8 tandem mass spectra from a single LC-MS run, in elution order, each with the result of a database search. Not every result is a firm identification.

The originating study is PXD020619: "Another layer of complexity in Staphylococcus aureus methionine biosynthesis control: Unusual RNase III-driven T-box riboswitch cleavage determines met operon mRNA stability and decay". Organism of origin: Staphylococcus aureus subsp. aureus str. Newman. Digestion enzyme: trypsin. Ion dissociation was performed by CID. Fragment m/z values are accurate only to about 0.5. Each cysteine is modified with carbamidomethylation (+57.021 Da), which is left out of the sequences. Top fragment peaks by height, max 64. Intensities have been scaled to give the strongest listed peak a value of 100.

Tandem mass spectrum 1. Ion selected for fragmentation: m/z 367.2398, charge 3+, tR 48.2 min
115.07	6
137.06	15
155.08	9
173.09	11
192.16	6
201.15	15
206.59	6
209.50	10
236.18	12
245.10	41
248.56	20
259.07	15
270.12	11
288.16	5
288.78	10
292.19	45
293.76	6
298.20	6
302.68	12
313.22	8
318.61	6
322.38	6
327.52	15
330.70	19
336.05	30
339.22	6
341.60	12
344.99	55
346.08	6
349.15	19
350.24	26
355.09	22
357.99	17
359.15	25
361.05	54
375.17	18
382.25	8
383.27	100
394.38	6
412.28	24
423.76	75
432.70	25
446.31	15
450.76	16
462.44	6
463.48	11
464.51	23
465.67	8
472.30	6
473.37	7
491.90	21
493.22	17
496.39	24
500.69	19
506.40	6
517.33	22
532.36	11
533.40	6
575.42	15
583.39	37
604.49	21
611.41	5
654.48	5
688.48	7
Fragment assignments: 155.08 y1 | 270.12 y2 | 383.27 y3 | 192.16 y3^2+ | 496.39 y4 | 583.39 y5 | 292.19 y5^2+ | 654.48 y6 | 236.18 b2 | 446.31 b4 | 517.33 b5 | 604.49 b6 | 302.68 b6^2+ | 473.37 b9^2+ | 293.76 b6-H2O^2+ | 464.51 b9-H2O^2+
ID: VK(+8)PIASIIDK(+8) [0.99]

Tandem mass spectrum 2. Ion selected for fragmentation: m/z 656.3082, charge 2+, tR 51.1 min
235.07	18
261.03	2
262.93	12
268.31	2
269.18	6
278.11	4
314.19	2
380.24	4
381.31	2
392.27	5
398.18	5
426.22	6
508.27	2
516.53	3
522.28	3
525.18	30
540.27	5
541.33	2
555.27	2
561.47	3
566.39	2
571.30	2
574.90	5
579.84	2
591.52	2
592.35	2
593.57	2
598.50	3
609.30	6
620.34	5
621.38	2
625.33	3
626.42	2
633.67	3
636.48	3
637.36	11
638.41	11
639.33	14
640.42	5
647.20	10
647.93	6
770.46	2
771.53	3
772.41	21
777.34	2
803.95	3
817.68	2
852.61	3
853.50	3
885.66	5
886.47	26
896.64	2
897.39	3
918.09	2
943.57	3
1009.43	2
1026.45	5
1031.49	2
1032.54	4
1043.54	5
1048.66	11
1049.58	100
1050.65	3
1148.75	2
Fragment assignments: 269.18 y3 | 772.41 y7 | 886.47 y8 | 1049.58 y9 | 525.18 y9^2+ | 574.90 y10^2+ | 426.22 b3 | 540.27 b4 | 1043.54 b8 | 380.24 y4-H2O | 1031.49 y9-H2O | 1032.54 y9-NH3 | 522.28 b4-H2O | 637.36 b5-NH3 | 897.39 b7-NH3 | 1026.45 b8-NH3 | 235.07 a2 | 647.20 prec-H2O^2+ | 541.33 b4 isotope | 1050.65 y9 isotope
ID: YVYNNPYEGGK(+8) [0.99]

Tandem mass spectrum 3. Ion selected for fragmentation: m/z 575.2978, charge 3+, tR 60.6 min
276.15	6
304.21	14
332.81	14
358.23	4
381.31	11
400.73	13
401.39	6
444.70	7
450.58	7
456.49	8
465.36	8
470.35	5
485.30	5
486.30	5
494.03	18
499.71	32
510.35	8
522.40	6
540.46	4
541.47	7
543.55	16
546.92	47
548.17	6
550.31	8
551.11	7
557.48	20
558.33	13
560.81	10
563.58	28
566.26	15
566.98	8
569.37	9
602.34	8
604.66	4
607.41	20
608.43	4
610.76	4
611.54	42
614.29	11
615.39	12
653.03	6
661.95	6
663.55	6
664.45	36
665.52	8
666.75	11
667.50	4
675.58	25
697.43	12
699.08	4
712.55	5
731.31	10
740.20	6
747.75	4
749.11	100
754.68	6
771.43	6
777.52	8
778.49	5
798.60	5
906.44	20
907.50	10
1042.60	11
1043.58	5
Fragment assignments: 381.31 y3 | 510.35 y4 | 607.41 y5 | 304.21 y5^2+ | 664.45 y6 | 332.81 y6^2+ | 400.73 y7^2+ | 465.36 y8^2+ | 546.92 y9^2+ | 611.54 y10^2+ | 675.58 y11^2+ | 749.11 y12^2+ | 499.71 y12^3+ | 798.60 y13^2+ | 602.34 y10-H2O^2+ | 358.23 b3-NH3 | 485.30 b4-H2O | 486.30 b4-NH3 | 614.29 b5-H2O | 615.39 b5-NH3 | 906.44 b7-H2O | 1042.60 b8-H2O | 550.31 b9-H2O^2+ | 569.37 prec-H2O^3+ | 608.43 y5 isotope | 665.52 y6 isotope | 907.50 b7-H2O isotope
ID: QVFQEYEK(+8)GPEVPR(+10) [0.99]

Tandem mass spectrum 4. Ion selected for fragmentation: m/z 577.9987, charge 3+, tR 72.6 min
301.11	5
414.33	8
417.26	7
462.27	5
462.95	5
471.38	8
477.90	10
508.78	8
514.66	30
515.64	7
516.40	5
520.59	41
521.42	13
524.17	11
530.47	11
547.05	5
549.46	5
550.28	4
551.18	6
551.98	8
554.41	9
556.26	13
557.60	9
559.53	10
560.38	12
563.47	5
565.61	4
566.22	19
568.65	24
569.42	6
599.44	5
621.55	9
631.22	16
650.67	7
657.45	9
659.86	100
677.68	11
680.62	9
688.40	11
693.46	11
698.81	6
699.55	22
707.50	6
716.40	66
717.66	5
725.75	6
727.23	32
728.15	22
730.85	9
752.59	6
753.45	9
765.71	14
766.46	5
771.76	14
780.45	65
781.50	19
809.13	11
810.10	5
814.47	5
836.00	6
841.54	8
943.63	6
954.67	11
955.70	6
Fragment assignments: 524.17 y9^2+ | 659.86 y12^2+ | 716.40 y13^2+ | 780.45 y14^2+ | 520.59 y14^3+ | 301.11 b3 | 414.33 b4 | 471.38 b5 | 730.85 b14-H2O^2+ | 554.41 y15^3+ or b6-H2O
ID: ATQLGTIANETIK(+8)EVK(+8) [0.60]; or other [0.40]

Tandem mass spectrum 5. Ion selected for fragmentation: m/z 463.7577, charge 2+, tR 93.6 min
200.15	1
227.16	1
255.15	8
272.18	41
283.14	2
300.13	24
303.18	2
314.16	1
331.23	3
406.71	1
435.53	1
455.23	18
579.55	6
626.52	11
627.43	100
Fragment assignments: 627.43 y5 | 300.13 b2 | 272.18 a2
ID: WIPLMMK(+8) [0.30]; or other [0.70]

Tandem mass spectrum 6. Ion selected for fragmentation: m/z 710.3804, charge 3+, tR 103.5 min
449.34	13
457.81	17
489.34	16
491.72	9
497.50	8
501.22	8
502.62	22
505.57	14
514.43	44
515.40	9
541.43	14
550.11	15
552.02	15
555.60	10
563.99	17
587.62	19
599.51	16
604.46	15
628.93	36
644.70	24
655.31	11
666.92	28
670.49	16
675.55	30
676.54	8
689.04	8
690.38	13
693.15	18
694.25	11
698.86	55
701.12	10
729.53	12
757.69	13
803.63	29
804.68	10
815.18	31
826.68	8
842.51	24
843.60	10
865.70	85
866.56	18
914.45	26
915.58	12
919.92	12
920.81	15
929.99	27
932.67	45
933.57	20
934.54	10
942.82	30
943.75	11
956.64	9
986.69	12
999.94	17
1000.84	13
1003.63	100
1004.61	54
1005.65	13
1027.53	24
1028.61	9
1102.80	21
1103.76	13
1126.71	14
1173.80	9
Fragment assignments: 489.34 y4 | 604.46 y5 | 675.55 y6 | 803.63 y7 | 932.67 y8 | 1003.63 y9 | 502.62 y9^2+ | 1102.80 y10 | 552.02 y10^2+ | 1173.80 y11 | 587.62 y11^2+ | 644.70 y12^2+ | 701.12 y13^2+ | 757.69 y14^2+ | 815.18 y15^2+ | 865.70 y16^2+ | 729.53 b6 | 842.51 b7 | 956.64 b8 | 514.43 b9^2+ | 1126.71 b10 | 563.99 b10^2+ | 599.51 b11^2+ | 505.57 b9-H2O^2+ or y14^3+ | 986.69 y18^2+ or y9-NH3 | 676.54 y6 isotope | 804.68 y7 isotope | 843.60 b7 isotope | 933.57 y8 isotope | 1004.61 y9 isotope | 1103.76 y10 isotope
ID: (+26)-MNKTDLINAVAEQADLTKK [0.85]; or other [0.15]

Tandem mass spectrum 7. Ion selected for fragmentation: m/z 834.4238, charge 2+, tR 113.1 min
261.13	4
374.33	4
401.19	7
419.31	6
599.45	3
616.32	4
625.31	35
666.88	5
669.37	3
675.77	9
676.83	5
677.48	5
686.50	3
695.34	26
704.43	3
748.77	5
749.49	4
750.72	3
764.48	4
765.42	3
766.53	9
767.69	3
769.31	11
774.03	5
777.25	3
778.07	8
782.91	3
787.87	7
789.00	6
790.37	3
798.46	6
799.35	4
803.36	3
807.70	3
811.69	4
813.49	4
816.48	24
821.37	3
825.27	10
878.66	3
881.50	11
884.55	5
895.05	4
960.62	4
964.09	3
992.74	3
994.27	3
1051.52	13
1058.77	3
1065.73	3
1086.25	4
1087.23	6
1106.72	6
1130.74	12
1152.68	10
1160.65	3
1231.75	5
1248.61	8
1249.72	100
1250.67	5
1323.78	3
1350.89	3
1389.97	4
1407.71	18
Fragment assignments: 766.53 y6 | 881.50 y7 | 1051.52 y9 | 1152.68 y10 | 1249.72 y11 | 625.31 y11^2+ | 1350.89 y12 | 675.77 y12^2+ | 1407.71 y13 | 704.43 y13^2+ | 778.07 y14^2+ | 261.13 b2 | 419.31 b4 | 749.49 y6-NH3 | 1231.75 y11-H2O | 695.34 y13-H2O^2+ | 599.45 b6-H2O | 884.55 b9-H2O | 1160.65 b11-H2O | 1323.78 b12-H2O | 825.27 prec-H2O^2+ | 767.69 y6 isotope | 1250.67 y11 isotope
ID: LFGTPTGLDFEYTAK(+8) [0.99]

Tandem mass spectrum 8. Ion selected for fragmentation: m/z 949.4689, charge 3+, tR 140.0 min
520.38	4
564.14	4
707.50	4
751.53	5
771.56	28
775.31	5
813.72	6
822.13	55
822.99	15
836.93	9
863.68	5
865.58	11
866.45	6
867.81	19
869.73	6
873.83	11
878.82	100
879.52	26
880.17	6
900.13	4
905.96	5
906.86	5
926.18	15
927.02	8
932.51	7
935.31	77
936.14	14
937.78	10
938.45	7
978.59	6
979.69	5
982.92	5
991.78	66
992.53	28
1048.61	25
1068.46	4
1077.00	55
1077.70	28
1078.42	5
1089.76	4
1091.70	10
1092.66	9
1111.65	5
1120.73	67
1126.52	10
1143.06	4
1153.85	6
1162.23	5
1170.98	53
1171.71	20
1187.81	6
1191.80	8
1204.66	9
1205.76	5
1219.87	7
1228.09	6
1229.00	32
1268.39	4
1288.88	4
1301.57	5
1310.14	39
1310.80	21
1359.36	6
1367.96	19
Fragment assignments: 520.38 y4 | 1126.52 y9 | 771.56 y13^2+ | 822.13 y14^2+ | 935.31 y16^2+ | 991.78 y17^2+ | 1077.00 y19^2+ | 1170.98 y21^2+ | 1310.14 y23^2+ | 873.83 y23^3+ | 865.58 b8 | 978.59 b9 | 1091.70 b10 | 1204.66 b11 | 878.82 y15^2+ or y7 | 866.45 b8 isotope
ID: LDYDTSGLLLLTNDGEFTNLMTHPR(+10) [0.99]